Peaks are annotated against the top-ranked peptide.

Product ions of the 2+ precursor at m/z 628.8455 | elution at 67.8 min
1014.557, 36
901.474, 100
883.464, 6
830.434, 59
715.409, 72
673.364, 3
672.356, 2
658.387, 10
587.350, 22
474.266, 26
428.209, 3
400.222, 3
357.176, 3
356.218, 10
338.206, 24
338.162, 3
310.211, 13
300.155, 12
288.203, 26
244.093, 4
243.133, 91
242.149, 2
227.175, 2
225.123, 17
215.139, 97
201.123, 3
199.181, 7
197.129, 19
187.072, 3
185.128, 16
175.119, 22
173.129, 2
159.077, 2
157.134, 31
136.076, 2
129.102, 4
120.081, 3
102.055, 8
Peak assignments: y1 +R = 175.119, y2 +I = 288.203, y4 +GE = 474.266, y5 +L = 587.350, y6 +A = 658.387, y7 +G = 715.409, y8 +D = 830.434, y9 +A = 901.474, y10 +I = 1014.557, b2 +EL = 243.133, b3 +I = 356.218, y3-NH3 = 400.222, y9-H2O = 883.464, b2-H2O = 225.123, b3-H2O = 338.206, a1 = 102.055, a2 = 215.139, IA-CO internal = 157.134, AD-CO internal = 159.077, IA internal = 185.128, AD internal = 187.072, LI-CO internal = 199.181, LI internal = 227.175, GAL internal = 242.149, ADG internal = 244.093, IAD internal = 300.155, IADG internal = 357.176
Ranked matches:
1. ELIADGALGEIR	0.99
Theoretical neutral mass: 1255.6772 Da
Mass error: -0.6 ppm
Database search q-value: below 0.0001
Measured neutral mass: 1255.676 Da
Order taken from the database: E1-L2, G9-E10

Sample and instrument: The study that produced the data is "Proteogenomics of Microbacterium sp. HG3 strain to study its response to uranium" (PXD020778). Source organism: Microbacterium sp. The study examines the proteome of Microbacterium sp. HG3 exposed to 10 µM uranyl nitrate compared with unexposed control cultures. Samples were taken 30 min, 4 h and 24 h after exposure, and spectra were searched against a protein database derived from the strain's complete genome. Recorded for this sample: strain: HG3. Enzyme used for proteolysis: trypsin. The mass spectrometer was Q Exactive HF.